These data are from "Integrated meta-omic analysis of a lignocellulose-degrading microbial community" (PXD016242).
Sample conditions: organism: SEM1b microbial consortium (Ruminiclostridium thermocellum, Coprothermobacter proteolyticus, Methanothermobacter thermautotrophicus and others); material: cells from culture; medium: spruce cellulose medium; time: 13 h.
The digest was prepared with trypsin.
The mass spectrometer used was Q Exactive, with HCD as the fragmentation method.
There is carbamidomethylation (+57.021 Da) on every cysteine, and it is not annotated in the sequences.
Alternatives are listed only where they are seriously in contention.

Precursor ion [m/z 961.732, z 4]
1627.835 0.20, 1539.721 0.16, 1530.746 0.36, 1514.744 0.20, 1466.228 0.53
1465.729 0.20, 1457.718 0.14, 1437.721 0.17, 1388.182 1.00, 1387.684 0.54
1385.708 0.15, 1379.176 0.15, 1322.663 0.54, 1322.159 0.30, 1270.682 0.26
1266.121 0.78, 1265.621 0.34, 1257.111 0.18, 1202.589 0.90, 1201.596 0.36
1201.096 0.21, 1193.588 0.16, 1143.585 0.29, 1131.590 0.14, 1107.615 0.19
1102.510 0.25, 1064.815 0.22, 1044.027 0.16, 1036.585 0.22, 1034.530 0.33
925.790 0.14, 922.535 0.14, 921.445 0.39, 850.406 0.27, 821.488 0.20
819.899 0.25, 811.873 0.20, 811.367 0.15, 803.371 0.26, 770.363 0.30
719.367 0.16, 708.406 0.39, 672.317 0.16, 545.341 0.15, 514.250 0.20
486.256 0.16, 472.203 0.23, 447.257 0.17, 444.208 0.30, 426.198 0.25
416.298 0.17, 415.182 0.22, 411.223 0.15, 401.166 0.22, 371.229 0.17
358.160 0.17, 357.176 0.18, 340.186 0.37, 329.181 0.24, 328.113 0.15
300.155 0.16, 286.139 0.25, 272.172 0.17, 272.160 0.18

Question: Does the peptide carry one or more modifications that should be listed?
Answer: The answer is no.

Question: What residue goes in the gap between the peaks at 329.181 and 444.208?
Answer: Difference 115.027, in line with aspartate (D) (residue mass 115.027).

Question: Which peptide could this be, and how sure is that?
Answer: SLAGDIDLEGVMIEDSLNSEKLEDYANTLYELRK (99%)

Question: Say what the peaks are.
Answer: 416.298: y3 +LRK | 545.341: y4 +E | 708.406: y5 +Y | 821.488: y6 +L | 922.535: y7 +T | 1036.585: y8 +N | 1107.615: y9 +A | 1270.682: y10 +Y | 1385.708: y11 +D | 1514.744: y12 +E | 1627.835: y13 +L | 1143.585: y19++ | 1201.096: y20++ +D | 1265.621: y21++ +E | 1322.159: y22++ +I | 1387.684: y23++ +M | 1465.729: y25++ +GV | 272.160: b3 +SLA | 329.181: b4 +G | 444.208: b5 +D | 672.317: b7 +ID | 1034.530: y17-H2O++ | 1257.111: y21-NH3++ | 1379.176: y23-NH3++ | 426.198: b5-H2O | 286.139: internal-GDI | 300.155: internal-LEG | 357.176: internal-LAGD | 358.160: internal-DLE | 371.229: internal-EKL | 401.166: internal-GDID | 415.182: internal-DLEG | 486.256: internal-KLED | 1201.596: y20++ M+1 | 1266.121: y21++ M+1 | 1322.663: y22++ M+1 | 1388.182: y23++ M+1 | 1466.228: y25++ M+1

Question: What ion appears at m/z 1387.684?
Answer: m/z 1387.684 is due to y23++, that is, the last 23 residues (MIEDSLNSEKLEDYANTLYELRK), charge 2+.

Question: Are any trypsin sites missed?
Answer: 2 missed, following K21 and R33.

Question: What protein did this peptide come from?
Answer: Phosphate acetyltransferase (pta, O52593, Acetivibrio thermocellus), residues 54 to 87.

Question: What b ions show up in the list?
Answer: b3, b4, b5 and b7.